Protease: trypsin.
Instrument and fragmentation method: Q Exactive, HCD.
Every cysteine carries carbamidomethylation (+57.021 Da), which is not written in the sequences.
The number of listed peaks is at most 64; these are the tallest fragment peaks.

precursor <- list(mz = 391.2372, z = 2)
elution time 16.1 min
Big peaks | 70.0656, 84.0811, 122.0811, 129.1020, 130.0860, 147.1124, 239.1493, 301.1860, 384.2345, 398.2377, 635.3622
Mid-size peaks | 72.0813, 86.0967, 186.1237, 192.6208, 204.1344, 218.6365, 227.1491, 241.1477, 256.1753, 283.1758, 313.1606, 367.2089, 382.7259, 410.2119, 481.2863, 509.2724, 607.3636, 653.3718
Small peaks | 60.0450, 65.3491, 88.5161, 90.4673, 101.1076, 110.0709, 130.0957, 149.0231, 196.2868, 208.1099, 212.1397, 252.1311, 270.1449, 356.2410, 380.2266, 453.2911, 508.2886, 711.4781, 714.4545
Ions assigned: P immonium (70.07), V immonium (72.08), K-NH3 immonium (84.08), K immonium (101.11), y1-H2O (129.10), y1-NH3 (130.09), y1 (147.11), y2-H2O (186.12), y2 (204.13), b2-NH3 (239.15), b4²⁺ (241.15), internal PPG (252.13), b2 (256.18), y3-H2O (283.18), y3 (301.19), a3 (356.24), b3-NH3 (367.21), y4-H2O (380.23), parent-NH3²⁺ (382.73), b3 (384.23), y4 (398.24), a4 (453.29), b4 (481.29), y5-NH3 (509.27), a6 (607.36), b6 (635.36)
Candidate: VRQPPGK
Chance of being right: 0.98
Error: -1.0 ppm; Matched intensity: 83%; Cleavages seen: 5 of 6; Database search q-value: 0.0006; Specificity: one end was not made by the enzyme; Order not fixed by the main ion series: V1-R2